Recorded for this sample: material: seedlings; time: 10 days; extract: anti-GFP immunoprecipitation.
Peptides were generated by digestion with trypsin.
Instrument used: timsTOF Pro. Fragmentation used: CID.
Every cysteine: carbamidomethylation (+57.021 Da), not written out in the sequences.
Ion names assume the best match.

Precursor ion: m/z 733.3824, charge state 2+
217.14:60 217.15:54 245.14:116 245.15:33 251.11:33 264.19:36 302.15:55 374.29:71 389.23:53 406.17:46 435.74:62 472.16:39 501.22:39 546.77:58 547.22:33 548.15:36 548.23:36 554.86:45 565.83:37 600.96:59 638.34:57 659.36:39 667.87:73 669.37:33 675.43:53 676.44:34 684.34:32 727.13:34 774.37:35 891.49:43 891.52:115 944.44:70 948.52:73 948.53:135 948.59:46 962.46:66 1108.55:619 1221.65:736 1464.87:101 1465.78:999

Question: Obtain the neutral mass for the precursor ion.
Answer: 1464.750 Da, calculated as (m/z − 1.00728) × 2.

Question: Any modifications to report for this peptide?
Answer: None to report.

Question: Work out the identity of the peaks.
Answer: {"a2": 217.14, "b2": 245.14, "GPF internal": 302.15, "y3": 374.29, "y12-NH3 2+": 659.36, "y12 2+": 667.87, "y6": 675.43, "y8": 891.49, "y9": 948.52, "y10": 1108.55, "y11": 1221.65, "p": 1465.78}

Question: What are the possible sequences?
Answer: MLICGSEGPFKVK - 0.99